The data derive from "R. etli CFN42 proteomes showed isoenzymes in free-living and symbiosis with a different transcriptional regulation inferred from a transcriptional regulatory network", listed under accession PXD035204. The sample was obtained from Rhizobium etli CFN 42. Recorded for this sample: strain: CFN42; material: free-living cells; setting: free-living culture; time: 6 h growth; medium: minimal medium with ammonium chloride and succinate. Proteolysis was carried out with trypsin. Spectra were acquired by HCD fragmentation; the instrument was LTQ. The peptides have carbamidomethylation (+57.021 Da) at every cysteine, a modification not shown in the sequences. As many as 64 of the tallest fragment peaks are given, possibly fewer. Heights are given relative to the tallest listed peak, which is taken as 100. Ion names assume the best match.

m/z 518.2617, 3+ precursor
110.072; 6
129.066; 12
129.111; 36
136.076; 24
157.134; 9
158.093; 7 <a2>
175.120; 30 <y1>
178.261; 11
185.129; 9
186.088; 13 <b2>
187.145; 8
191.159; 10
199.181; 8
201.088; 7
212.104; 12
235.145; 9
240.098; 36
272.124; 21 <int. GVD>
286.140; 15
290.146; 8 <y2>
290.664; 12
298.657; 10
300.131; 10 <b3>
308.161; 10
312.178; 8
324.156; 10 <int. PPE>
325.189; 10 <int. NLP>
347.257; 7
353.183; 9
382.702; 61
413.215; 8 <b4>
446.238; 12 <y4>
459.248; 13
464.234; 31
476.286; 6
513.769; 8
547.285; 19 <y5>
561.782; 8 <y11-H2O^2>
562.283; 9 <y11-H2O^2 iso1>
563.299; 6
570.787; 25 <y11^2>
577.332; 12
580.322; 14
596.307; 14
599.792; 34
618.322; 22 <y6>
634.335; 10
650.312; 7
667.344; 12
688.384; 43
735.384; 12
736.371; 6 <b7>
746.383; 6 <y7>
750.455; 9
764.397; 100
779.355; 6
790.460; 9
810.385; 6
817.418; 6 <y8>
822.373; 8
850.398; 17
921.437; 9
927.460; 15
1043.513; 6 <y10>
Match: NANLPPEAQATGVDR
How sure: near certain
PTMs: none
Chemical formula: C64H105N21O24
Backbone bonds with an ion: 11 of 14
Source protein: Ubiquinol-cytochrome c reductase iron-sulfur subunit (fbcF, Q2K5T1)
Location: 105-119
Protein's organism: Rhizobium etli
Measured neutral mass: 1551.763 Da